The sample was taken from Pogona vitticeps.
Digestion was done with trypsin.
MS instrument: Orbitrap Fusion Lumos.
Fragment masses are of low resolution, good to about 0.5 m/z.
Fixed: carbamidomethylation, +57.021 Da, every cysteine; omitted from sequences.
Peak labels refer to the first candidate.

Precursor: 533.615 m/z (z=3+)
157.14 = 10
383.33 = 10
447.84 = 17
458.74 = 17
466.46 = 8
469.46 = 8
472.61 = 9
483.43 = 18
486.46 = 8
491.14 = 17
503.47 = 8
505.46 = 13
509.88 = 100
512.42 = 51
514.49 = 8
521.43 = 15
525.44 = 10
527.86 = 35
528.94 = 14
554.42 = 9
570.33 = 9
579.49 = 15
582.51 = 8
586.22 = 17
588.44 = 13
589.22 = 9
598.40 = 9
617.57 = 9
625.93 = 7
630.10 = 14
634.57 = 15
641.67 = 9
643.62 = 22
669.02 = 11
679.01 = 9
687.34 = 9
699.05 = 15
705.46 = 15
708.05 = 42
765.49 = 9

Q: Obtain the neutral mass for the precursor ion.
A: By the relation M = (m/z − 1.00728) × 3, M is 1597.823 Da.

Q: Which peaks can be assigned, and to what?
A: {"157.14": "a2", "383.33": "b7(2+)", "447.84": "b8(2+)", "472.61": "y12(3+)", "483.43": "b9(2+)", "486.46": "y8(2+)", "503.47": "y4-H2O", "521.43": "y4", "527.86": "parent-H2O(3+)", "579.49": "y10(2+)", "634.57": "y5", "643.62": "y11(2+)", "705.46": "y6", "708.05": "y12(2+)", "765.49": "b7"}

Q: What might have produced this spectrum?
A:
  ALEKADHEALAM(+15.99)RK - almost certain

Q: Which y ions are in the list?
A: y4, y5, y6, y8, y10, y11 and y12.

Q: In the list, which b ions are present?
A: b7, b8 and b9.

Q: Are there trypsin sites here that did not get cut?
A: 2; cleavage was missed after K4 and R13.

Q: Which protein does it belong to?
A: Endoplasmic reticulum transmembrane protein (BCAP31, A0A6J0TJQ0), residues 202 to 215.